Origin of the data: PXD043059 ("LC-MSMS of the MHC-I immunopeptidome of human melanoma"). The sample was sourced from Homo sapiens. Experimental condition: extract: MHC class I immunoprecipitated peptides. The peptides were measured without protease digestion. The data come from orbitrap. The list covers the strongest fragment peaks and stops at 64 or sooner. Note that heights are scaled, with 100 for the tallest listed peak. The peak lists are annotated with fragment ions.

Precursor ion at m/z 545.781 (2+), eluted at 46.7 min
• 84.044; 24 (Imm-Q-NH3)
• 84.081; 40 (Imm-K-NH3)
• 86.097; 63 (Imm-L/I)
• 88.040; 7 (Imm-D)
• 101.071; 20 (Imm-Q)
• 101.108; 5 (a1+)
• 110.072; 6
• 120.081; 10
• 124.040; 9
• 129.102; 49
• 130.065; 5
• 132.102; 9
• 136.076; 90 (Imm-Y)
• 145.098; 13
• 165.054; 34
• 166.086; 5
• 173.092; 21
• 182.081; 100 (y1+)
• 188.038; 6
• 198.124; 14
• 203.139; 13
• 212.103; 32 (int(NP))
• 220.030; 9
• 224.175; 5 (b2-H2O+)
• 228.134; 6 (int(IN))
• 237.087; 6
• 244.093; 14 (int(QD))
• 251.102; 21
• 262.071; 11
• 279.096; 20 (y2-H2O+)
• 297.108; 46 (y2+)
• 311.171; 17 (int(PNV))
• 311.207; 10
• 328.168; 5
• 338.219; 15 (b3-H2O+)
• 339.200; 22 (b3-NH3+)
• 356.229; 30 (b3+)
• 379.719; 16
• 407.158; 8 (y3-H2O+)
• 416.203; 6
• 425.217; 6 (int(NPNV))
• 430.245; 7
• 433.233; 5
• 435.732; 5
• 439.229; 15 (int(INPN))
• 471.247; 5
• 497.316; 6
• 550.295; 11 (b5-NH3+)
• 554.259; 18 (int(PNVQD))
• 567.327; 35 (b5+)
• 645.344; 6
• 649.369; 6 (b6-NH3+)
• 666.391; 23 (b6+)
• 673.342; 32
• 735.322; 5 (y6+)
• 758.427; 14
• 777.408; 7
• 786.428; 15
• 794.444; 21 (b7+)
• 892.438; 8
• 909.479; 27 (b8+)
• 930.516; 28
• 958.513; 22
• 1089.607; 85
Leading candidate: KINPNVQDY
Reliability: 0.99
Not ruled out: none close
Modified residues: none
Formula: C48H75N13O16
Calculated monoisotopic mass: 1089.5455 Da
Intensity explained: 58%
Organism: Homo sapiens
Stretches of unproven order: K1-N3, P4-N5